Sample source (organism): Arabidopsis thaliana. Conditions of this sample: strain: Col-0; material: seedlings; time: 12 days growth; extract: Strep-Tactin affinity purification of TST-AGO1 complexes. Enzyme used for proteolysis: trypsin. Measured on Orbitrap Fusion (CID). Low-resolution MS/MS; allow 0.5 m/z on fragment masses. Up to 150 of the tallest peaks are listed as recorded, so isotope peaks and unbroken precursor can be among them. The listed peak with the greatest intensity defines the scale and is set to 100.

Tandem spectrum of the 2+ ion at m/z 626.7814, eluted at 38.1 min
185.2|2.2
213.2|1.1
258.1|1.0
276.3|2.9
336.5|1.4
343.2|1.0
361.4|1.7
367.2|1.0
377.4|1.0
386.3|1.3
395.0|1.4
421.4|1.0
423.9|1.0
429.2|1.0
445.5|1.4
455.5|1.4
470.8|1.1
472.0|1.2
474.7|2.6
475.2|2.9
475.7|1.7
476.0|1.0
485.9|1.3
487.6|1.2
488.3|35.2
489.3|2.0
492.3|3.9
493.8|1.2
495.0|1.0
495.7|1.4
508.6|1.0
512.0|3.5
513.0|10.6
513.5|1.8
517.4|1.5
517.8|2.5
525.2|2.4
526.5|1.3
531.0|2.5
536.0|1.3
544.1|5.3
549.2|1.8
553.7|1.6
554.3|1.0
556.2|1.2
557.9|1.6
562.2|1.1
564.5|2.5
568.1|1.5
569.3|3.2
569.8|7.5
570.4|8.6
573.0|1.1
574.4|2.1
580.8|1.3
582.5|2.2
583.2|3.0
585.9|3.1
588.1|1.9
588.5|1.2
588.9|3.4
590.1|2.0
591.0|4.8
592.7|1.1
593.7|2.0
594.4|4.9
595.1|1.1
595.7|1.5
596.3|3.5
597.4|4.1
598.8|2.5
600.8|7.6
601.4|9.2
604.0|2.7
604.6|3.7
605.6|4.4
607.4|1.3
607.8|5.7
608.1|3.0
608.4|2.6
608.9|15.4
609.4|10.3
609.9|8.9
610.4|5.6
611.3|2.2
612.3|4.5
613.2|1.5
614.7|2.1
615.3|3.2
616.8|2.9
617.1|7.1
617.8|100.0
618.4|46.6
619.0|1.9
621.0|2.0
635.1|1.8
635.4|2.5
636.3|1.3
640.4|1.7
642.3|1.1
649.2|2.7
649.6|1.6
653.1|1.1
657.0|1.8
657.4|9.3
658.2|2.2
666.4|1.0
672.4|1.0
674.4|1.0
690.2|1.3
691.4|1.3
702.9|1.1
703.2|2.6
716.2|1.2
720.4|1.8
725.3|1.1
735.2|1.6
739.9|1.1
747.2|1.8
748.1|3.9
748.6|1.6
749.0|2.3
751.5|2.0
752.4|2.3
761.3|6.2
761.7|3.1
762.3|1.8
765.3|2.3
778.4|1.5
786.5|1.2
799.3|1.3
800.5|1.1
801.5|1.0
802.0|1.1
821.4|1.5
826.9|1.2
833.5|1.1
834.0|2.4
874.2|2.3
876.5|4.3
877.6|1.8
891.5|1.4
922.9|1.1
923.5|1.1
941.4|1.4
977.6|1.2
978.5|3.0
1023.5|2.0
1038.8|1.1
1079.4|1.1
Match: QTFDC(cam)LPDEK
Confidence in the match: secure, 99%
Modified residues: carbamidomethylation on C5; Chemical formula: C53H81N13O20S; Calculated monoisotopic mass: 1251.5442 Da; Mass error: +3.3 ppm; Matched intensity: 31%; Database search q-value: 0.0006
Matched peaks: 276.3 y(2) | 488.3 y(4) | 601.4 y(5) | 761.3 y(6) | 876.5 y(7) | 492.3 b(4) | 765.3 b(6) | 475.2 b(4)-NH3 | 617.8 precursor-H2O^2 | 489.3 y(4)+i | 877.6 y(7)+i